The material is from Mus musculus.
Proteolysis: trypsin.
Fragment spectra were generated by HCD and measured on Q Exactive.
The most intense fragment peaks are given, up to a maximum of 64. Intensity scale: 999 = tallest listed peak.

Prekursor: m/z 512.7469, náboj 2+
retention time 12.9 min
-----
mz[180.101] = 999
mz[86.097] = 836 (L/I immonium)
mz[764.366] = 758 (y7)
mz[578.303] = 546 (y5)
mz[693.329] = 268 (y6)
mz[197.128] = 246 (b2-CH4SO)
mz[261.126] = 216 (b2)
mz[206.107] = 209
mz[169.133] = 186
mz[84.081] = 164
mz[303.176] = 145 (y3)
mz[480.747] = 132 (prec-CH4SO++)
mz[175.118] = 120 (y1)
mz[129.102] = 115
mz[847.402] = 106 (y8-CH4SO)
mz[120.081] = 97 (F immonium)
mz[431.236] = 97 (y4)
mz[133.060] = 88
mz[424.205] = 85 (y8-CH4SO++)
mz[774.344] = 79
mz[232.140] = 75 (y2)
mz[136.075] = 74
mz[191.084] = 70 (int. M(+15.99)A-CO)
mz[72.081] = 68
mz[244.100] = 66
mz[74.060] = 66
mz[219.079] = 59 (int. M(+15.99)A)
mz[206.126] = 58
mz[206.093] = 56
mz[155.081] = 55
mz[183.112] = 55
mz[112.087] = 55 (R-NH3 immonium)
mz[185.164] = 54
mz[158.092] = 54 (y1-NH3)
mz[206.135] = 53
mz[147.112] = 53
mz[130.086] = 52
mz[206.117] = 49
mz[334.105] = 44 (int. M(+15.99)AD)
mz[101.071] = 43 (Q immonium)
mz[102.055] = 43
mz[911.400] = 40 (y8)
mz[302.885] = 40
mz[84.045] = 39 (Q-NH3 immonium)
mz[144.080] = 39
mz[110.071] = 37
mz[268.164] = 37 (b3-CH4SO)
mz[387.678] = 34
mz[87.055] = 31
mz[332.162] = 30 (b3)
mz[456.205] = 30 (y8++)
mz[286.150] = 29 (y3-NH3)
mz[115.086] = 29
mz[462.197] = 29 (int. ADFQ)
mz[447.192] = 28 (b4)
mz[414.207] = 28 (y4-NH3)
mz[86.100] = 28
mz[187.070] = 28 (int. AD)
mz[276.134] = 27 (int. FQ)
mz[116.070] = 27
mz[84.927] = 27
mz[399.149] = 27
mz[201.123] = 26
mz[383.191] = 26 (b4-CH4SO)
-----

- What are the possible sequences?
  LM(+15.99)ADFQAGR, probability 99%

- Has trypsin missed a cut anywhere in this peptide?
  No, none.

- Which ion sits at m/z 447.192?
  Identity of m/z 447.192: b4 - the first 4 residues (LMAD), charge 1+.

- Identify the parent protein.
  Plectin (Plec, Q9QXS1), residues 3748 to 3756.